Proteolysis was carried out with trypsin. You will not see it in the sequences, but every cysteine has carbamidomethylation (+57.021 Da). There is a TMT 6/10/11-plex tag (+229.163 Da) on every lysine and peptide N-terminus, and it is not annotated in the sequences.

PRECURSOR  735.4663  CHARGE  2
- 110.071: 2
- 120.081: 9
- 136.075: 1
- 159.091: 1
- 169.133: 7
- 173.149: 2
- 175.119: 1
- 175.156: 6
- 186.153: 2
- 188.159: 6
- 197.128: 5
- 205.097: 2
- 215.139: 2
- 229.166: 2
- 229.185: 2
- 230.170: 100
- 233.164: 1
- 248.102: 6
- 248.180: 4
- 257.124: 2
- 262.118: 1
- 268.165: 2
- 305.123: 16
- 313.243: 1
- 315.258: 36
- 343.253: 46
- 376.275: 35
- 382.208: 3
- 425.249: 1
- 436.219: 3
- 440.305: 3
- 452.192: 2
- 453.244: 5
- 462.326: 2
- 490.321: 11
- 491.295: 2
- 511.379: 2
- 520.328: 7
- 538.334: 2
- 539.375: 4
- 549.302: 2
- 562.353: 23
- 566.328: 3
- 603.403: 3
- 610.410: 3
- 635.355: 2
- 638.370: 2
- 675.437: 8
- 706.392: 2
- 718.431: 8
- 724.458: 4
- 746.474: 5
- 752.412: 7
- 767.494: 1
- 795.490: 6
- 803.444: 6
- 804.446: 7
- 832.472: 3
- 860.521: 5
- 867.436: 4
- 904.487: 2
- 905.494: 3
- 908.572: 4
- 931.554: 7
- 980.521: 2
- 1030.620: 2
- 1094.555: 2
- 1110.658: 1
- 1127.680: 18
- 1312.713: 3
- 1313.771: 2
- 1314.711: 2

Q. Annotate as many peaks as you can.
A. imm W 159.091, PV-CO internal 169.133, PV internal 197.128, tag ion 230.170, ANA internal 257.124, PVA internal 268.165, a(1) 315.258, b(1) 343.253, y(1) 376.275, PVAN internal 382.208, b(2) 440.305, PVANA internal 453.244, a(3) 511.379, b(3) 539.375, y(2) 562.353, PVANAL internal 566.328, b(4) 610.410, y(3) 675.437, b(5) 724.458, y(4) 746.474, a(6) 767.494, b(6) 795.490, y(5) 860.521, b(7) 908.572, y(6) 931.554, y(7) 1030.620, y(8) 1127.680

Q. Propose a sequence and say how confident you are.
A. LPVANALWK
Posterior probability: 0.99
Alternative assignments: none
Likely co-fragmented peptide: LFIDNFDK, 2+, precursor 735.42. Ions: b(2) 490.321, b(3) 603.403, y(3) 638.370, b(4) 718.431, y(4) 752.412, b(5) 832.472, y(5) 867.436, y(6) 980.521